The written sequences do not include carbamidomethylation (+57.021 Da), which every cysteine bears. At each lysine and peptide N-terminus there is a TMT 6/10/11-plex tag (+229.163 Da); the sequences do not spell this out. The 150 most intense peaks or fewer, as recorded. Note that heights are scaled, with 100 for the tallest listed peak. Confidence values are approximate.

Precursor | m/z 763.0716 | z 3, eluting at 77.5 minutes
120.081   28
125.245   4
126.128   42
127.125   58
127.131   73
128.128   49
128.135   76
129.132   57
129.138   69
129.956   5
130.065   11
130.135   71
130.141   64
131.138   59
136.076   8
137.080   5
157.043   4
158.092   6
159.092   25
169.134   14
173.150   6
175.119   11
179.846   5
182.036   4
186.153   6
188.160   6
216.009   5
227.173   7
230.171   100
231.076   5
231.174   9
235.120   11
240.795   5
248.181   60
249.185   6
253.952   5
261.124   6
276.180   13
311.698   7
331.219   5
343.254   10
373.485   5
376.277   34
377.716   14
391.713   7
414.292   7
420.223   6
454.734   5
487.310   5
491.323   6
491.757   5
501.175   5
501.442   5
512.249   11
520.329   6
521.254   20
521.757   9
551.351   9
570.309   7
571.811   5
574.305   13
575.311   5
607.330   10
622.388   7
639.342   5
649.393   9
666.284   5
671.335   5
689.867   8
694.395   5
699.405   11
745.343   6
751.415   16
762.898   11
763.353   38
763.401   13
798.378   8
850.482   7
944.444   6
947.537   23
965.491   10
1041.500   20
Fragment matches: 376.277 [y1 +K]; 520.329 [y3 +GS]; 694.395 [y5 +SS]; 751.415 [y6 +G]; 850.482 [y7 +V]; 947.537 [y8 +P]; 343.254 [b1 +L]; 414.292 [b2 +A]; 551.351 [b3 +H]; 276.180 [b3^2+]; 622.388 [b4 +A]; 311.698 [b4^2+]; 391.713 [b5^2+ +C]; 420.223 [b6^2+ +G]; 1041.500 [b8 +SD]; 521.254 [b8^2+]; 454.734 [b7-18^2+]; 512.249 [b8-18^2+]; 159.092 [immonium W]; 230.171 [intact tag]; 126.128 [tag reporter]; 127.125 [tag reporter]; 127.131 [tag reporter]; 128.128 [tag reporter]; 128.135 [tag reporter]; 129.132 [tag reporter]; 129.138 [tag reporter]; 130.135 [tag reporter]; 130.141 [tag reporter]; 131.138 [tag reporter]; 231.174 [intact tag iso1]; 521.757 [b8^2+ iso1]
Peptide: LAHACGSDWIPVGSSGSK
Conf.: firm, 99%
Monoisotopic mass: 2286.1832 Da
Precursor mass error: +4.2 ppm
Matched intensity: 68%
Backbone bonds with an ion: 13 of 17

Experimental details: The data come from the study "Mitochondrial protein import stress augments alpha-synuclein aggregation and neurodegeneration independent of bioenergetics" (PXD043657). Sample from Mus musculus. Digestion: trypsin. Acquisition was done on Orbitrap Fusion Lumos.